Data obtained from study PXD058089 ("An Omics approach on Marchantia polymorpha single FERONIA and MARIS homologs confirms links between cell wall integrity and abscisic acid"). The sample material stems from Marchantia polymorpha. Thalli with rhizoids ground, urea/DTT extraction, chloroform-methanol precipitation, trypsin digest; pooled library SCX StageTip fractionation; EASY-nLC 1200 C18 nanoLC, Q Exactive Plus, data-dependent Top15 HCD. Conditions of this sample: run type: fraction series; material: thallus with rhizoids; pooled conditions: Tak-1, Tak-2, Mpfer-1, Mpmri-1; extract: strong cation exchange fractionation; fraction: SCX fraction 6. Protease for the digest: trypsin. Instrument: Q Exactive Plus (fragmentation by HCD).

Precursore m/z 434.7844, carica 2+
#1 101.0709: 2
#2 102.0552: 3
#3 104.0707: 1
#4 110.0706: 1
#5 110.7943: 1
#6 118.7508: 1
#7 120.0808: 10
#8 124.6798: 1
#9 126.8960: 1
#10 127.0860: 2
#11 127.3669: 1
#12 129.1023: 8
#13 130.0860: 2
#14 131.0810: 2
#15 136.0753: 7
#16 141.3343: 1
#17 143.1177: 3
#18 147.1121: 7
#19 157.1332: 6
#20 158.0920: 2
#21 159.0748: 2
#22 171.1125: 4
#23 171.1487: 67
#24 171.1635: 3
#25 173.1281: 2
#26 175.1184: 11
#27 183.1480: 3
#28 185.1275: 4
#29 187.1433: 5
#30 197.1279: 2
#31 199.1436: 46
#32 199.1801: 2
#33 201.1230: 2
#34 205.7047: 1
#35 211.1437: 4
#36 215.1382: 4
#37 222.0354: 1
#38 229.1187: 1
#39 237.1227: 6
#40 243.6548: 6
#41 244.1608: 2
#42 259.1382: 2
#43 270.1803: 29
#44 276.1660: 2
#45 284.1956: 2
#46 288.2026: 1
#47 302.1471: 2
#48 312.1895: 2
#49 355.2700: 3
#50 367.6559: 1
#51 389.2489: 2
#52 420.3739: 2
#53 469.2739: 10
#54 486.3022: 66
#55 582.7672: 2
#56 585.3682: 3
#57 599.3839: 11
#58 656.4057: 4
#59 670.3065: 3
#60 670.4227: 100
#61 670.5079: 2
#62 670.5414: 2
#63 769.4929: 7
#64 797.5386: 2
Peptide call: VVAIPLTR (confidence 0.99)
Bond coverage: 7 of 7
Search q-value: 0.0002
Neutral mass: 867.554 Da
Order not fixed by the main ion series: none
Assigned peaks: {"y6": 670.4227, "a2": 171.1487, "y4": 486.3022, "b2": 199.1436, "b3": 270.1803, "y1": 175.1184, "y5": 599.3839, "y4-NH3": 469.2739, "y7": 769.4929, "int(AI-CO)": 157.1332, "y4++": 243.6548, "int(LT-CO)": 187.1433, "int(LT)": 215.1382, "int(IP)": 211.1437, "int(VA)": 171.1125, "int(AI)": 185.1275, "int(VA-CO)": 143.1177, "int(IP-CO)": 183.1480, "int(PLT)": 312.1895, "y2-NH3": 259.1382, "y2": 276.1660, "int(VAI)": 284.1956, "y3": 389.2489, "int(LT-H2O)": 197.1279, "y1-NH3": 158.0920}